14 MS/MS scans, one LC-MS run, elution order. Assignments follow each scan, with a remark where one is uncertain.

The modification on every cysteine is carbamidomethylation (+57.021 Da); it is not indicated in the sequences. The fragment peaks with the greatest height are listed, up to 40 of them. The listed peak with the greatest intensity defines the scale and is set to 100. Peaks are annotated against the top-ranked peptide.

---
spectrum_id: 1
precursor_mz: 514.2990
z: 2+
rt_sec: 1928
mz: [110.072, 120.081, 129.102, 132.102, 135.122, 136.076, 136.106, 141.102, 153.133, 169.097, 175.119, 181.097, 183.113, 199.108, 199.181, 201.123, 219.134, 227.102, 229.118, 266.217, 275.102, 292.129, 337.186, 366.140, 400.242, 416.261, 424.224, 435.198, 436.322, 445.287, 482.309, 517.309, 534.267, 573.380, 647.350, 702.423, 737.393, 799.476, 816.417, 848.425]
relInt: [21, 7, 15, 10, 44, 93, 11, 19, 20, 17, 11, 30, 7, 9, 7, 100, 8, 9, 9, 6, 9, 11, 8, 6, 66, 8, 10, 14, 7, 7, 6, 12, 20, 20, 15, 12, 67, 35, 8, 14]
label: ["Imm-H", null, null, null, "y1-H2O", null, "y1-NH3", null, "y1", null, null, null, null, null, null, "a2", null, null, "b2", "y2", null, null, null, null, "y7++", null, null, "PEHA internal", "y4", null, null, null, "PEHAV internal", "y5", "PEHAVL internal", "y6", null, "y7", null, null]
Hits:
#1 DLPEHAVLK[Label:13C(6)] (prob. 0.99)

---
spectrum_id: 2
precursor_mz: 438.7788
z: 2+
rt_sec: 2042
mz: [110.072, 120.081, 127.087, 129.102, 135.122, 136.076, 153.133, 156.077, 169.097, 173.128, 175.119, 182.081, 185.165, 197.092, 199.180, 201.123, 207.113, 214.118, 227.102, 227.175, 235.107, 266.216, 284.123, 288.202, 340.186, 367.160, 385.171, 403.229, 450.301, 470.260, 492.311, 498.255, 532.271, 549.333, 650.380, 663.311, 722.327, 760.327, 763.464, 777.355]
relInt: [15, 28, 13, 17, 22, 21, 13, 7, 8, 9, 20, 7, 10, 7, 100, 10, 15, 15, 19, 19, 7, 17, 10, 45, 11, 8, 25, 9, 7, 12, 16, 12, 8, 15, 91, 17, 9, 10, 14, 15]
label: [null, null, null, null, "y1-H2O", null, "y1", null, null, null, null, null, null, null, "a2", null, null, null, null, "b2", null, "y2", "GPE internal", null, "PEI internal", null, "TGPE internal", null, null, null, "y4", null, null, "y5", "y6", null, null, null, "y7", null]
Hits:
#1 IITGPEIK[Label:13C(6)] (prob. 0.99)

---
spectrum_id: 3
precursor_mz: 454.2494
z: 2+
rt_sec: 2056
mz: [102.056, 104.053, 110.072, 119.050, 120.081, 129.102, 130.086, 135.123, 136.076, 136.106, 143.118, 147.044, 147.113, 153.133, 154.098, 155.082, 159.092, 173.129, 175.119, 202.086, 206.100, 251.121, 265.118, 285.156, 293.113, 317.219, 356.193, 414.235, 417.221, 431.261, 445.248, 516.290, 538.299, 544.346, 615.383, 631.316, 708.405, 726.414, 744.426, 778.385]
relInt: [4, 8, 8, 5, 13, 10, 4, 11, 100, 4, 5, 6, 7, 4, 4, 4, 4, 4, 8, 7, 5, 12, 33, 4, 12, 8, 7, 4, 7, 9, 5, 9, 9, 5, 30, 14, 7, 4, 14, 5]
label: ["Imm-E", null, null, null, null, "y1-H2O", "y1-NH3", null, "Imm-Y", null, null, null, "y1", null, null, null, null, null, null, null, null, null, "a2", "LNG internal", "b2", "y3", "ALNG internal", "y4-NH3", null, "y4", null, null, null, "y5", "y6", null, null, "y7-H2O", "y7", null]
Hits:
#1 YEALNGLK (prob. 0.99)

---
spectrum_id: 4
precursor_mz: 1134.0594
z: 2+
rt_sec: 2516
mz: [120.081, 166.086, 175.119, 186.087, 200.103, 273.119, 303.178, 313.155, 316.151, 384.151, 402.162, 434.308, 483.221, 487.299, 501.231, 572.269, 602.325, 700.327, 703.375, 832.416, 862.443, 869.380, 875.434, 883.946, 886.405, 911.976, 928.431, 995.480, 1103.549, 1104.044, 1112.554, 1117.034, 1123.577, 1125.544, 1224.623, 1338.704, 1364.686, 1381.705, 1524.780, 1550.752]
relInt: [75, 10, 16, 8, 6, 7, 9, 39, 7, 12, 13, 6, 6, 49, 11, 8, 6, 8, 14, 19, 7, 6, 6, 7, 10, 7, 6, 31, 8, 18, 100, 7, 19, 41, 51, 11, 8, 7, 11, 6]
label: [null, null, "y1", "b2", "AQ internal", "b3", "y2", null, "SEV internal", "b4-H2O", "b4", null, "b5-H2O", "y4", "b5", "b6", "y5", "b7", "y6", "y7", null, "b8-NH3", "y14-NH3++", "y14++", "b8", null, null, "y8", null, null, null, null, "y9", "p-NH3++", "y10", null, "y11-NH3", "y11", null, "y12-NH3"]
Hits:
#1 ANSEVAQWR[Deamidated]TKYETDAIQR (prob. 0.90)

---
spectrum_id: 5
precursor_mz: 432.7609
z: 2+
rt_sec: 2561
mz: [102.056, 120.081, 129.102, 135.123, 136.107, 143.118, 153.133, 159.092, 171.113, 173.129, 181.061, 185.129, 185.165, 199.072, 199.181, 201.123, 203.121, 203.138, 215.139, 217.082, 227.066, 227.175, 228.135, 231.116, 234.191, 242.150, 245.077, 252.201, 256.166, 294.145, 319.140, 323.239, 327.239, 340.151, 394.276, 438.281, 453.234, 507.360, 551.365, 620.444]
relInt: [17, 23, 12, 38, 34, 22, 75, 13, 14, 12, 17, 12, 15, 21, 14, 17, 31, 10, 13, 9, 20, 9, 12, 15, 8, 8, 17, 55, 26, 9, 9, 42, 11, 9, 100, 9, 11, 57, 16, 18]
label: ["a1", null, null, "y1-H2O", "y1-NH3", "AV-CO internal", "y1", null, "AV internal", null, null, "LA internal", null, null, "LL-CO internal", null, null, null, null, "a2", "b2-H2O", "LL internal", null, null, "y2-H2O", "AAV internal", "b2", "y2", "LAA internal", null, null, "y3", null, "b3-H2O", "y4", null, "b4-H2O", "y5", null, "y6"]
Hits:
#1 EDLLAAVK[Label:13C(6)] (prob. 0.99)

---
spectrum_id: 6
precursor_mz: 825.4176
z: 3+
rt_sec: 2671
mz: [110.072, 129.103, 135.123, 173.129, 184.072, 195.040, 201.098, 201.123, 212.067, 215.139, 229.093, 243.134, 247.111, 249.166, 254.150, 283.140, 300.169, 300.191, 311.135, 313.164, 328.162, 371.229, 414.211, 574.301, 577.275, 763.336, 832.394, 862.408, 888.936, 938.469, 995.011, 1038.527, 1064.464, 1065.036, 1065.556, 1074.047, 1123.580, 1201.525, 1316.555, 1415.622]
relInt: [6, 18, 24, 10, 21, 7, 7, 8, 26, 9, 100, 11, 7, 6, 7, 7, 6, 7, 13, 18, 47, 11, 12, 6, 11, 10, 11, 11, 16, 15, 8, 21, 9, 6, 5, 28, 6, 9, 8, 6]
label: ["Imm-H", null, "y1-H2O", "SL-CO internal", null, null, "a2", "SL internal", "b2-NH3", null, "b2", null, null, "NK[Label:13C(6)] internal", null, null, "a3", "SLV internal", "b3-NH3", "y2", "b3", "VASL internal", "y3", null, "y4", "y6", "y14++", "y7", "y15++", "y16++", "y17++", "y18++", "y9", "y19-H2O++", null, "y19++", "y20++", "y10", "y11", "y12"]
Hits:
#1 NNVASLVINK[Label:13C(6)]VDHSDVGEYTCK[Label:13C(6)] (prob. 0.99)

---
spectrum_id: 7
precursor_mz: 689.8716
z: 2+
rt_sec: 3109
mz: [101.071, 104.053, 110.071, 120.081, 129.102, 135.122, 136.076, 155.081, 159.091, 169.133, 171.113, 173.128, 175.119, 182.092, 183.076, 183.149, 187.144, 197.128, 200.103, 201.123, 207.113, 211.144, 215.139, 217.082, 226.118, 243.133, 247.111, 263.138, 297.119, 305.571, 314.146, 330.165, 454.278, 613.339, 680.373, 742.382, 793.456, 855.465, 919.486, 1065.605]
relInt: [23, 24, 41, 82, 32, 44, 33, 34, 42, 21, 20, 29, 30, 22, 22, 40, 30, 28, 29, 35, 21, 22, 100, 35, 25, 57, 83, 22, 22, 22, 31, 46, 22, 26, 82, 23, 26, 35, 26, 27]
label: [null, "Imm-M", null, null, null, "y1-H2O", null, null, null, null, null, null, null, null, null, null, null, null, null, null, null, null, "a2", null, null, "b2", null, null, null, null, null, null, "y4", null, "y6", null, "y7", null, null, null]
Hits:
#1 LEEDVLPEMGIK[Label:13C(6)] (prob. 0.60)
#2 something else (prob. 0.40)

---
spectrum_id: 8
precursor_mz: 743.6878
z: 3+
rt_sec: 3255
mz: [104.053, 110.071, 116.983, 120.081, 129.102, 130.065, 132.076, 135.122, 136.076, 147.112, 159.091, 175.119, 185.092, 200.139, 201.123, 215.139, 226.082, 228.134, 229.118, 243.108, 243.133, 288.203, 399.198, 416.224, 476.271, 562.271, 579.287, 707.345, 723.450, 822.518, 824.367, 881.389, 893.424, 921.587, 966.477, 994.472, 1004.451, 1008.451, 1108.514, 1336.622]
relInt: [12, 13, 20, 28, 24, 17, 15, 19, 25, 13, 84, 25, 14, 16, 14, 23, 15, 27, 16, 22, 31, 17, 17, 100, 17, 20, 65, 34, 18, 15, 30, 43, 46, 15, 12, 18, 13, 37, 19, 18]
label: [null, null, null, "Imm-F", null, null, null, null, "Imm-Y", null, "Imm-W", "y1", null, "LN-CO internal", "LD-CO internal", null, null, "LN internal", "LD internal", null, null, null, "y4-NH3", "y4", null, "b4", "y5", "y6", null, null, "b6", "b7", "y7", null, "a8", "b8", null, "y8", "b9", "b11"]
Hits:
#1 RQYNFDGLNLDWQYPGSR (prob. 0.99)

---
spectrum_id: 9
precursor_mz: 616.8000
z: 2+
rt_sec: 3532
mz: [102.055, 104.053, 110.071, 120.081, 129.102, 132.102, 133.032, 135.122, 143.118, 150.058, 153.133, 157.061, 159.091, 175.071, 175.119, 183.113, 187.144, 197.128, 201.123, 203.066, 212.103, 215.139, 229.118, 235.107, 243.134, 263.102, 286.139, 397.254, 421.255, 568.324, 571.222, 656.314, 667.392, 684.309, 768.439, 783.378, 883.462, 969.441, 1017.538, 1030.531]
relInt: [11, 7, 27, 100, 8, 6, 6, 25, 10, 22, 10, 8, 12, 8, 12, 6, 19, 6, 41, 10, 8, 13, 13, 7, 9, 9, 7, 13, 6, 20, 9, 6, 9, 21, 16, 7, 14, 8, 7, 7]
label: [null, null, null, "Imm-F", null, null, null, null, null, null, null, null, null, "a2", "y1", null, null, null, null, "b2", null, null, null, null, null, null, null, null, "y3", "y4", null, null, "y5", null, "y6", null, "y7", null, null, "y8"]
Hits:
#1 SDFDTVFFVR (prob. 0.99)

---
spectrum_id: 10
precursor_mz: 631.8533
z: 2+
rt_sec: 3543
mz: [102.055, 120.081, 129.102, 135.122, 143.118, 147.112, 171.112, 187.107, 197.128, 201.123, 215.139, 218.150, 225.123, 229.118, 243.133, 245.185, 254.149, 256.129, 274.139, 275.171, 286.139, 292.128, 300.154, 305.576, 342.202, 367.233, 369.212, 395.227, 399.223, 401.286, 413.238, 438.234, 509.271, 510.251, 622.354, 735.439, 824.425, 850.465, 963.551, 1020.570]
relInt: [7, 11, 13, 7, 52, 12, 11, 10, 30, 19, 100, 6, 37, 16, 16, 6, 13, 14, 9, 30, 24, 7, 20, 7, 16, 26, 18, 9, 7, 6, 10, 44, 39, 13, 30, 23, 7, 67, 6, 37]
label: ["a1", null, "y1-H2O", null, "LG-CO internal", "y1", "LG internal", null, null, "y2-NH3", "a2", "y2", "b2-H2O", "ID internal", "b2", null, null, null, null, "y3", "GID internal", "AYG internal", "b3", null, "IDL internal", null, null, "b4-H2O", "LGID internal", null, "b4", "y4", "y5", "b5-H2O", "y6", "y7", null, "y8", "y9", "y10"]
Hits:
#1 ELGIDLLAYGAK (prob. 0.99)

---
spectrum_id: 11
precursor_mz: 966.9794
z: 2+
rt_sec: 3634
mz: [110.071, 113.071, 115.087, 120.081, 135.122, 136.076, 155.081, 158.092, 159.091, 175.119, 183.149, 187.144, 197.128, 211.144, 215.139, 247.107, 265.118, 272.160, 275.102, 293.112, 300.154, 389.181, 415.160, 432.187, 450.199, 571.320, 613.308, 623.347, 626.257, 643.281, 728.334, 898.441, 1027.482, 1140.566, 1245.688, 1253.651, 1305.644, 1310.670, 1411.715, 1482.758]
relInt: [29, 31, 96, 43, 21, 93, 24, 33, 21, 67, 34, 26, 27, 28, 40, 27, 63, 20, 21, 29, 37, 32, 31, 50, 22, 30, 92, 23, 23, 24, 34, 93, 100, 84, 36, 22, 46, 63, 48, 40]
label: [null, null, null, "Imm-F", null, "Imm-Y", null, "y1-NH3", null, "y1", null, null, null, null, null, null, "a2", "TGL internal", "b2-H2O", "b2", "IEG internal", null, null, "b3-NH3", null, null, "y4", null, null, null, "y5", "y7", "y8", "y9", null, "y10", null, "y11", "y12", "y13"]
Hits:
#1 EYRATGLIEGLDYQFR picked at isotope +2 (prob. 0.90)

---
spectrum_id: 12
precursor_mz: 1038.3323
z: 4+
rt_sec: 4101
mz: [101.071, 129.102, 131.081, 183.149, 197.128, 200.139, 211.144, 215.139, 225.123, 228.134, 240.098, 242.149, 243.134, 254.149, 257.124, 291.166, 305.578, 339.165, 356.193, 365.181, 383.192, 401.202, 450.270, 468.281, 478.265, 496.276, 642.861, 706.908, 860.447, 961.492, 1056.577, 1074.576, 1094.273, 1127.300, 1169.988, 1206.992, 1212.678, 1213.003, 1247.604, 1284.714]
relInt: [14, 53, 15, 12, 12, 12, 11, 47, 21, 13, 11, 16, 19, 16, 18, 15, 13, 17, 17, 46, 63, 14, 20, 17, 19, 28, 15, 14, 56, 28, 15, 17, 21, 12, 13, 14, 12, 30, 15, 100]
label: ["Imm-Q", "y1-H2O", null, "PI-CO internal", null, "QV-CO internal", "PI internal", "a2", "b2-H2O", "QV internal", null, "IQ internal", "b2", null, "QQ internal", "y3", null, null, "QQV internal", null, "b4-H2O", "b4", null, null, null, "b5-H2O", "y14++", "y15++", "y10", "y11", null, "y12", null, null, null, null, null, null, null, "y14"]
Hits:
#1 ELGTIQQVISERVIQLNREELSSLKPILTPSTGAGVGSK picked at isotope +2 (prob. 0.55)
#2 something else (prob. 0.45)

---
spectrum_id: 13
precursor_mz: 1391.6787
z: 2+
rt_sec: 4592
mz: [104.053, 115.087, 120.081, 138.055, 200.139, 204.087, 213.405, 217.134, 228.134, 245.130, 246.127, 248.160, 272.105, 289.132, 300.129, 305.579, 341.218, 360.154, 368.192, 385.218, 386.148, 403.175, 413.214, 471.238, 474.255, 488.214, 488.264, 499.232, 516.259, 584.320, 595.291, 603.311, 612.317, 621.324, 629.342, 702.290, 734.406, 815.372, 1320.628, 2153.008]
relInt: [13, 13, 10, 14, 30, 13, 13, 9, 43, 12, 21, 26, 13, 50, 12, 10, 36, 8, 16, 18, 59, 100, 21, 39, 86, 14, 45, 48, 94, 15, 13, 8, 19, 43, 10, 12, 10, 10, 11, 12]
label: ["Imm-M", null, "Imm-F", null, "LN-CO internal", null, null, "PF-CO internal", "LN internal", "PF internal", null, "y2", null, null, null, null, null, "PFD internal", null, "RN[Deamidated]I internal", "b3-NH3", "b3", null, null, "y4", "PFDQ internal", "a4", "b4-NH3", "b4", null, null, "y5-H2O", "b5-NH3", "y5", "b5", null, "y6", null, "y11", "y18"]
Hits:
#1 MRN[Deamidated]IIPFDQMTIDDLNEIFPETK picked at isotope +1 (prob. 0.80)
#2 something else (prob. 0.20)

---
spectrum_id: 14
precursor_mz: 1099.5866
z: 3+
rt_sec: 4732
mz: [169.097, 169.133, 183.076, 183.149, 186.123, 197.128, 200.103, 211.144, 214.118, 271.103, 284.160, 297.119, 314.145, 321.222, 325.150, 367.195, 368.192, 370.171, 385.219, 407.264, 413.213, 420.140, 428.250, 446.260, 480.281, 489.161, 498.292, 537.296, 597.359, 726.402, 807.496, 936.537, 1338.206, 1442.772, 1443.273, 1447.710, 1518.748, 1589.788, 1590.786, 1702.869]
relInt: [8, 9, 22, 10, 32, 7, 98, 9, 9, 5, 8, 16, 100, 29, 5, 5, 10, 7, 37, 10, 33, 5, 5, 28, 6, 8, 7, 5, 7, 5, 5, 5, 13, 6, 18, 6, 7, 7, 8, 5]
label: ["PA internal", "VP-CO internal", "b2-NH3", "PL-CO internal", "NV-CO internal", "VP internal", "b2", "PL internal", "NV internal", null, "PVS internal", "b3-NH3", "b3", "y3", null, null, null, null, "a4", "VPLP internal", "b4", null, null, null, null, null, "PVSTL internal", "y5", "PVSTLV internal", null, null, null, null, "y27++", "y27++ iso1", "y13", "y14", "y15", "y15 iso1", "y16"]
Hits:
#1 AQNVPLPVSTLVEFVIAATDCTAK[Label:13C(6)]EVTDPAK[Label:13C(6)] (prob. 0.90)

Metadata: The sample derives from Mus musculus. Male mice were fed a heavy-lysine SILAC diet for 3-week pulses at different ages (weaning to 7 weeks, with or without a 3-week light chase; 12–15 weeks; 42–45 weeks). The study measured new protein incorporation into cartilage, bone, skin and plasma to follow proteome turnover during skeletal growth and ageing. Sample conditions: treatment: pulsed SILAC heavy lysine diet. Digestion was done with trypsin. MS2 fragmentation method: HCD.